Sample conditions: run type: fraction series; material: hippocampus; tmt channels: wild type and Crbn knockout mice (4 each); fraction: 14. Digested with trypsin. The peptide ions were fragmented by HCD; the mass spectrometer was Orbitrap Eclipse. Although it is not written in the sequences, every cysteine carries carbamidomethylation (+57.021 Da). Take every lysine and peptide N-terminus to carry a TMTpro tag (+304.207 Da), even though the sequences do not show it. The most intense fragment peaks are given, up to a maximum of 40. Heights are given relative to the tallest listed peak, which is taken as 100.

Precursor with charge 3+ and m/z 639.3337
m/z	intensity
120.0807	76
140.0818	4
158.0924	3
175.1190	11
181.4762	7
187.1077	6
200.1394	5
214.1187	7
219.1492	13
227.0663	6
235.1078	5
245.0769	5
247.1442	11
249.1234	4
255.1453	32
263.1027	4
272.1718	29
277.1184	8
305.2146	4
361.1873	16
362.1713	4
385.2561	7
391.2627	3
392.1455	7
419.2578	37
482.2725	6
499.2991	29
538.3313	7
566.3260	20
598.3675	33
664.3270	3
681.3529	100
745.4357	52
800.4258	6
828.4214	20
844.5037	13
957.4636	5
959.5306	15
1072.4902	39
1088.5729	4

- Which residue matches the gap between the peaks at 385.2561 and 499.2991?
  That is a gap of 114.0430, so it matches asparagine (N) (residue mass 114.0429).

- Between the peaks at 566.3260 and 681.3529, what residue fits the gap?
  The spacing of 115.0269 matches aspartate (D), whose residue mass is 115.0269.

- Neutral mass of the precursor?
  With 1.00728 as the proton mass, (m/z − 1.00728) × 3 = 1914.979 Da.

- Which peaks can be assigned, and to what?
  175.1190 = y1 +R, 272.1718 = y2 +P, 385.2561 = y3 +I, 499.2991 = y4 +N, 598.3675 = y5 +V, 745.4357 = y6 +F, 844.5037 = y7 +V, 959.5306 = y8 +D, 1088.5729 = y9 +E, 419.2578 = b1 +N, 566.3260 = b2 +F, 681.3529 = b3 +D, 828.4214 = b4 +F, 957.4636 = b5 +E, 1072.4902 = b6 +D, 158.0924 = y1-NH3, 255.1453 = y2-NH3, 482.2725 = y4-NH3, 664.3270 = b3-NH3, 391.2627 = a1, 538.3313 = a2, 800.4258 = a4, 214.1187 = int(VN), 219.1492 = int(VF-CO), 227.0663 = int(ED-H2O), 235.1078 = int(FD-CO), 245.0769 = int(ED), 247.1442 = int(VF), 249.1234 = int(FE-CO), 263.1027 = int(FD), 277.1184 = int(FE), 361.1873 = int(FVN), 362.1713 = int(DVF), 392.1455 = int(DFE), 120.0807 = imm F, 305.2146 = whole tag

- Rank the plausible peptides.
  NFDFEDVFVNIPR (confidence 99%)

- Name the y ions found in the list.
  y1, y2, y3, y4, y5, y6, y7, y8 and y9.